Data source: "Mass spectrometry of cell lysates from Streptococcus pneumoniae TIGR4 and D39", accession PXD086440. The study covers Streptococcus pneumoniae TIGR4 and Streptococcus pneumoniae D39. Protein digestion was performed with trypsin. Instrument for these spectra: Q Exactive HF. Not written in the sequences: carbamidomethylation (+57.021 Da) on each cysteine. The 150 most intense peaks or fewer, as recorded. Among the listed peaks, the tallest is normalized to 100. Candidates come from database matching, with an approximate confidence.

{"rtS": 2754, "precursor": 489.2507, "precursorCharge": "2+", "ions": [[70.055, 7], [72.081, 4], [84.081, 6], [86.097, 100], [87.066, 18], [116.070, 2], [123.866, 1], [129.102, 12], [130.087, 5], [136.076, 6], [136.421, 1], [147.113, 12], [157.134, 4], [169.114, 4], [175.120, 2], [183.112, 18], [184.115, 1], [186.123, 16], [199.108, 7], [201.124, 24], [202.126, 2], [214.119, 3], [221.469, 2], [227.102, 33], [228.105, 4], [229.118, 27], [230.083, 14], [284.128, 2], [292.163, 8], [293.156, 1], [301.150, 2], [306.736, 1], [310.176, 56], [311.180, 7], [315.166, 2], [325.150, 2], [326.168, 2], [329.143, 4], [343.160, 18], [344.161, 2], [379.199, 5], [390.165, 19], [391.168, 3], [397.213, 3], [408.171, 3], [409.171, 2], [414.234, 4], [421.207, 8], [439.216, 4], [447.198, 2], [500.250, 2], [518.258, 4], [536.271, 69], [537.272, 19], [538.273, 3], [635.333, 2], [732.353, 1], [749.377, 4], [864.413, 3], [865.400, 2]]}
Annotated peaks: y1 at 147.113 | y2 at 310.176 | y3 at 439.216 | y4 at 536.271 | y5 at 635.333 | y6 at 749.377 | y7 at 864.413 | b2 at 229.118 | b3 at 343.160 | y1-H2O at 129.102 | y1-NH3 at 130.087 | y2-H2O at 292.163 | y3-H2O at 421.207 | y4-H2O at 518.258 | y6-NH3 at 732.353 | b3-H2O at 325.150 | a2 at 201.124 | a3 at 315.166 | int NV-CO at 186.123 | int PE-CO at 199.108 | int NV at 214.119 | int PE at 227.102 | int VPE at 326.168 | int DNV at 329.143 | int PEY at 390.165 | imm. V at 72.081 | imm. K-NH3 at 84.081 | imm. L/I at 86.097 | imm. Y at 136.076 | a2 isotope at 202.126 | int PE isotope at 228.105 | y2 isotope at 311.180 | b3 isotope at 344.161 | int PEY isotope at 391.168 | y4 isotope at 537.272 | y4 2nd isotope at 538.273
First choice: LDNVPEYK
Assignment confidence: very high
Modified residues: none; Error: +0.3 ppm; Explained intensity: 83%; Backbone bonds with an ion: 7 of 7; Protein match: Aminopeptidase PepS (pepS, A0A0H2ZQA9); Location: 79-86; Observed mass: 976.487 Da; Order taken from the database: none